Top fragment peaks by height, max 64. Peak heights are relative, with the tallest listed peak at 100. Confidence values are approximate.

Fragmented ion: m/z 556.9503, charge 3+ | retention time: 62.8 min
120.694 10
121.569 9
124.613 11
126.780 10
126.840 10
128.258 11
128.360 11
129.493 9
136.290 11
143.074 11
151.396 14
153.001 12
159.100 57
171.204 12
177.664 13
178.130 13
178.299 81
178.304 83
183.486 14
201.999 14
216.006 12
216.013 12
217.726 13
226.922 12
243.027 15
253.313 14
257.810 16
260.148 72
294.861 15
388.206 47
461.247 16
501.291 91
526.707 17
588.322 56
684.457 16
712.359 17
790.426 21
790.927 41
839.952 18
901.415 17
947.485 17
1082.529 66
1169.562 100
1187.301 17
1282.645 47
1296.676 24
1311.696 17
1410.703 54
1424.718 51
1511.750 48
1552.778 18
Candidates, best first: {"TQEFLSAC[Carbamidomethyl]KSLQTR": "99%"}
Elemental formula: C70H117N21O24S
Calculated monoisotopic mass: 1667.8301 Da
Bond coverage: 7 of 13
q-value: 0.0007
Source protein: Syntaxin-5 (STX5, Q13190)
Location: 61-74
Protein's organism: Homo sapiens
Peak labels: [(159.100, "z(1)"), (260.148, "z(2)"), (388.206, "z(3)"), (501.291, "z(4)"), (588.322, "z(5)"), (712.359, "z(12) 2+"), (947.485, "z(8)"), (1082.529, "c(9)"), (1169.562, "c(10)"), (1282.645, "c(11)"), (1410.703, "c(12)"), (1424.718, "z(12)+H"), (1511.750, "c(13)"), (1552.778, "z(13)+H")]

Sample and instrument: The biological source of the sample is Homo sapiens. Recorded for this sample: strain: U2OS; material: cells; genotype: HPF1 knockout; treatment: hydrogen peroxide; dose: 2 mM; time: 10 min; extract: whole cell lysate, mono-ADP-ribose peptide enrichment. Proteolysis was carried out with trypsin. Instrument: Orbitrap Fusion Lumos; fragmentation: ETD.